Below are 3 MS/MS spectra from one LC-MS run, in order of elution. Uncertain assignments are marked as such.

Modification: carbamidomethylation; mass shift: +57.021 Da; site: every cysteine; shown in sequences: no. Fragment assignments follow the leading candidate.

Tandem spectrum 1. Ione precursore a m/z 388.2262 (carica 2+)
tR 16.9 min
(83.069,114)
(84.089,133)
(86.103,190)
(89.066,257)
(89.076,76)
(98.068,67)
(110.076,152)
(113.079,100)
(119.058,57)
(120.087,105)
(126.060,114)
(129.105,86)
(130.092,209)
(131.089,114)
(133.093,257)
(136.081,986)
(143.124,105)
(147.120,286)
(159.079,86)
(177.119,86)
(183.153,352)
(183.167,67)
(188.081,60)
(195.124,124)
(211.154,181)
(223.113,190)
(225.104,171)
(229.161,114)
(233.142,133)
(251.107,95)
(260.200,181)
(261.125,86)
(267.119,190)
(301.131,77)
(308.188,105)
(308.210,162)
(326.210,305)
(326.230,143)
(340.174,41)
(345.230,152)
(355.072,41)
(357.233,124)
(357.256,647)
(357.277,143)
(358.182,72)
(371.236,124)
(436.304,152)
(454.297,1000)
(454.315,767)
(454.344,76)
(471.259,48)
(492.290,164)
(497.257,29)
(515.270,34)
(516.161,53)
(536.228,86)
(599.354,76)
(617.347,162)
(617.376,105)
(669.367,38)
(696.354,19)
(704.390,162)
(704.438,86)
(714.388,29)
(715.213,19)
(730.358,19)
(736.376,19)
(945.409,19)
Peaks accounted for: y2 +IK at 260.200 | y3 +P at 357.256 | y4 +P at 454.315 | y5 +Y at 617.376 | b2 +AS at 159.079 | y1-H2O at 129.105 | YPP internal at 358.182
Leading candidate: ASYPPIK - medium
Precursor neutral mass: 774.438 Da

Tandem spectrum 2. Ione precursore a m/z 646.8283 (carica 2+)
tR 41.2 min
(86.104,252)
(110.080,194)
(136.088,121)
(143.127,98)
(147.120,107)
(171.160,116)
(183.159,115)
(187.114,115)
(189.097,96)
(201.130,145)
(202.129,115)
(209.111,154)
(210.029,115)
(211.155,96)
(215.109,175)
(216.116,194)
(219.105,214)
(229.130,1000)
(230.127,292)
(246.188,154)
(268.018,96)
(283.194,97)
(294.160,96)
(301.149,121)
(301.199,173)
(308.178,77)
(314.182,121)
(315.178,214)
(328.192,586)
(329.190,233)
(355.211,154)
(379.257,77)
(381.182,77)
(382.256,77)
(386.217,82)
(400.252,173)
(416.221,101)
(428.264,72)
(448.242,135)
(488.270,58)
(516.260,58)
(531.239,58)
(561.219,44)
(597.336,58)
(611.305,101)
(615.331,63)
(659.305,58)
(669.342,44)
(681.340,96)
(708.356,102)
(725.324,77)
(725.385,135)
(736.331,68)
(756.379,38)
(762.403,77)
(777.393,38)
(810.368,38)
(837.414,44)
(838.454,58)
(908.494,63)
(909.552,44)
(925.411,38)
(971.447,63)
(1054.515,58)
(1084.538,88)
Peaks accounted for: -
Leading candidate: unidentified
Precursor neutral mass: 1291.642 Da

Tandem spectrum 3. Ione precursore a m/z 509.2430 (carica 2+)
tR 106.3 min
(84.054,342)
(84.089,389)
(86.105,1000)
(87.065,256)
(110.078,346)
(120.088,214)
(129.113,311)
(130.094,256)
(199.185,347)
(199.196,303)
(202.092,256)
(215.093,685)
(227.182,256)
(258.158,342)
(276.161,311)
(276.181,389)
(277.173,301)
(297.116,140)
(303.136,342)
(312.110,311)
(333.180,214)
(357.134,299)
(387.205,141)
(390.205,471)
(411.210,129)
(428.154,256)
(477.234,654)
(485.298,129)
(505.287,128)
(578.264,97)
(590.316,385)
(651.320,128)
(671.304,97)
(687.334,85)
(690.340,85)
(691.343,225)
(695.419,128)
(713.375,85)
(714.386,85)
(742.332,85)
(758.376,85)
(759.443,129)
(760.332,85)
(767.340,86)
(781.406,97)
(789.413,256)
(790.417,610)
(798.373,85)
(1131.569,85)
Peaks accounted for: y2 +EK at 276.161 | y3 +G at 333.180 | y4 +G at 390.205 | y5 +S at 477.234 | y6 +L at 590.316 | y8 +N[Ammonia-loss]A at 758.376 | b4 at 428.154 | b8 at 742.332
Leading candidate: CVN[Ammonia-loss]ALSGGEK - medium
Precursor neutral mass: 1016.471 Da

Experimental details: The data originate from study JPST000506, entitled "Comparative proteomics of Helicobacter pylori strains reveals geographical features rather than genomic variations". The sample: organism: Helicobacter pylori. Digestion: trypsin.